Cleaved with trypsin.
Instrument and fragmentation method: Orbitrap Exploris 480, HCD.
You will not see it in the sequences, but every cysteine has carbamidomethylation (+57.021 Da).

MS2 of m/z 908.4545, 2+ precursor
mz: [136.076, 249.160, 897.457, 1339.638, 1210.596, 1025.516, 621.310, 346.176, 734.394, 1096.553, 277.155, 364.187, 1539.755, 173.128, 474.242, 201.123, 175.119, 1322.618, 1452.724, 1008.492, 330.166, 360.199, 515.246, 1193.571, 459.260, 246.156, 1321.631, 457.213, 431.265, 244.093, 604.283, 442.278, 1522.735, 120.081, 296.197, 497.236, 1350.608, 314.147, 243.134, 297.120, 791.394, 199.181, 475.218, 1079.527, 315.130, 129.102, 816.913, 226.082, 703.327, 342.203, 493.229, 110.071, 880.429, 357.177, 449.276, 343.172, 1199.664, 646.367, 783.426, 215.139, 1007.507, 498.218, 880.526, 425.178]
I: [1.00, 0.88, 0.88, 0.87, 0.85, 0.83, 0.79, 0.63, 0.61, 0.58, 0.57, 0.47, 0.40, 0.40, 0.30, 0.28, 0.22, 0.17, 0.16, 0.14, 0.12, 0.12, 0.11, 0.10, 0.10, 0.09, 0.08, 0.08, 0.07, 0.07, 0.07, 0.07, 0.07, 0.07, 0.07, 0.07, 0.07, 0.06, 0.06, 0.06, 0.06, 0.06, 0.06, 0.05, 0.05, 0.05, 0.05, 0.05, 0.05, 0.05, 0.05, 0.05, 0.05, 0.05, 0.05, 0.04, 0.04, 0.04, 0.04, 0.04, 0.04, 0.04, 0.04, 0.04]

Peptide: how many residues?
Residues: 15.

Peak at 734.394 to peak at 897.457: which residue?
The match is tyrosine (Y): gap 163.063, residue mass 163.063.

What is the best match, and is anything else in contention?
YLSIENAQYIFNNAR
P(correct): 99%

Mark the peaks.
  120.081 immonium F
  136.076 immonium Y
  173.128 internal-LS-CO
  175.119 y1
  201.123 internal-LS
  215.139 internal-IE-CO
  226.082 internal-EN-H2O
  243.134 internal-IE
  244.093 internal-EN
  246.156 y2
  249.160 a2
  277.155 b2
  297.120 internal-ENA-H2O
  314.147 internal-NAQ
  315.130 internal-ENA
  330.166 internal-SIE
  343.172 y3-NH3
  346.176 b3-H2O
  357.177 internal-IEN
  360.199 y3
  364.187 b3
  457.213 y4-NH3
  459.260 b4-H2O
  474.242 y4
  604.283 y5-NH3
  621.310 y5
  703.327 b6-NH3
  734.394 y6
  791.394 b7
  880.429 y7-NH3
  897.457 y7
  1008.492 y8-NH3
  1025.516 y8
  1079.527 y9-NH3
  1096.553 y9
  1193.571 y10-NH3
  1210.596 y10
  1321.631 y11-H2O
  1322.618 y11-NH3
  1339.638 y11
  1452.724 y12
  1522.735 y13-NH3
  1539.755 y13

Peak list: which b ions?
b2, b3 and b7.

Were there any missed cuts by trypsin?
None present.

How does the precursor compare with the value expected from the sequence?
From the calculated m/z, 908.4549, an error of -0.4 ppm follows.